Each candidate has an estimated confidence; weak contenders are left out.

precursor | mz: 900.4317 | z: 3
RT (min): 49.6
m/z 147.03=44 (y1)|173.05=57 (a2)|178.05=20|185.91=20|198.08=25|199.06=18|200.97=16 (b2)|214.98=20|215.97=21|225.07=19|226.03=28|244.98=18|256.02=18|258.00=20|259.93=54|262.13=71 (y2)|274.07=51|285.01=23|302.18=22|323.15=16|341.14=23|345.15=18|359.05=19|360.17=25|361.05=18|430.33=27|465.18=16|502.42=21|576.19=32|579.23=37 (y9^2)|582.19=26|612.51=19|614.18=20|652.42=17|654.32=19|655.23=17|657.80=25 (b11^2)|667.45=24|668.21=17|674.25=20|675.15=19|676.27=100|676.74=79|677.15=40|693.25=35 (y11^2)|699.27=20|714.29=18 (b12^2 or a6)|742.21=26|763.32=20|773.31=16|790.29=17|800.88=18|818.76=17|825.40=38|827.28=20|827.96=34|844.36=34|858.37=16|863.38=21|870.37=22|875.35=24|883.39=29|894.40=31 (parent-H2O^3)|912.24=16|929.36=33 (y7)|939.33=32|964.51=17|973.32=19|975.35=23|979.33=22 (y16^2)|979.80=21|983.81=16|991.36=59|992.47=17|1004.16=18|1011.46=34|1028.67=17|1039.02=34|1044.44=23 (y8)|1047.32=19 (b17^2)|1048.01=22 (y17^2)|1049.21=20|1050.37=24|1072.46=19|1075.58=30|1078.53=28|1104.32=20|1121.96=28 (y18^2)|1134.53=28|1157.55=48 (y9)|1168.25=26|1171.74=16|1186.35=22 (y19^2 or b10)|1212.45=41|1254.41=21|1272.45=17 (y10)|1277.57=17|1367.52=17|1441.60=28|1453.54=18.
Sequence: LSQEFHSLEDKLDLDH[Carbamidomethyl]KSEEDK (35%) / LSQEFHSLEDKLDLDHKSEE[Carbamidomethyl]DK (25%) / LSQEFHSLEDKLDLDHK[Carbamidomethyl]SEEDK (5%) / LSQEFHSLEDKLDLDHKSE[Carbamidomethyl]EDK (5%) / anything else (30%)
Observed mass: 2698.273 Da

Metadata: Proteins were subjected to digestion with trypsin. Fragmentation by HCD. Fragment m/z values are accurate only to about 0.5.